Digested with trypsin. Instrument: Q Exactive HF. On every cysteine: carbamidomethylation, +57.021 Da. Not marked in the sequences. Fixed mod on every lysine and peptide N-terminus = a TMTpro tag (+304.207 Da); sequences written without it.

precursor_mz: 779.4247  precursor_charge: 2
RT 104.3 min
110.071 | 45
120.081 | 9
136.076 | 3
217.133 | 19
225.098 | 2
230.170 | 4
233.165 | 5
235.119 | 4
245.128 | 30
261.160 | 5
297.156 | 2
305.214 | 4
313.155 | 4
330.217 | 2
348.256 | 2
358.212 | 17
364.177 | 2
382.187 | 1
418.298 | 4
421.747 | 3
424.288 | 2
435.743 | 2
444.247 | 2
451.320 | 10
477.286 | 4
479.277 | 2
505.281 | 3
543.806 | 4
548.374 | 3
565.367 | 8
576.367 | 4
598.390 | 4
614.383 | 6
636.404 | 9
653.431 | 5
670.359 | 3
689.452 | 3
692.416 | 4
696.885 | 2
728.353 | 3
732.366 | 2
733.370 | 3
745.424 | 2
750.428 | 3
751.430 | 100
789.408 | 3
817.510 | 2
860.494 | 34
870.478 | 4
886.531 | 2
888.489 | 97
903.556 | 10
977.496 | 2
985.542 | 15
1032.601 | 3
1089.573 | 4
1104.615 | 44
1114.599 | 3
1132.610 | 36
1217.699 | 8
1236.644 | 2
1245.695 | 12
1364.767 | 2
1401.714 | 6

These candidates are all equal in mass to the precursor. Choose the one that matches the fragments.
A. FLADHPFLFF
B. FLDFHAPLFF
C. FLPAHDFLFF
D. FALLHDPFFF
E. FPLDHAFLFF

A, i.e. FLADHPFLFF. Per candidate, the matched b and y ions number 10 for A, 5 for B, 6 for C, 5 for D and 5 for E.

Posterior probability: 99%
Interpreted peaks: 110.071: immonium H; 120.081: immonium F; 217.133: int PF-CO; 233.165: int FL-CO; 235.119: int HP; 245.128: int PF; 261.160: int FL; 305.214: whole tag; 313.155: y(2); 358.212: int PFL; 382.187: int HPF; 424.288: a(1); 435.743: b(5)-H2O 2+; 505.281: int PFLF; 565.367: b(2); 636.404: b(3); 670.359: y(5); 696.885: b(9) 2+; 751.430: b(4); 860.494: a(5); 870.478: b(5)-H2O; 888.489: b(5); 985.542: b(6); 1104.615: a(7); 1114.599: b(7)-H2O; 1132.610: b(7); 1217.699: a(8); 1245.695: b(8)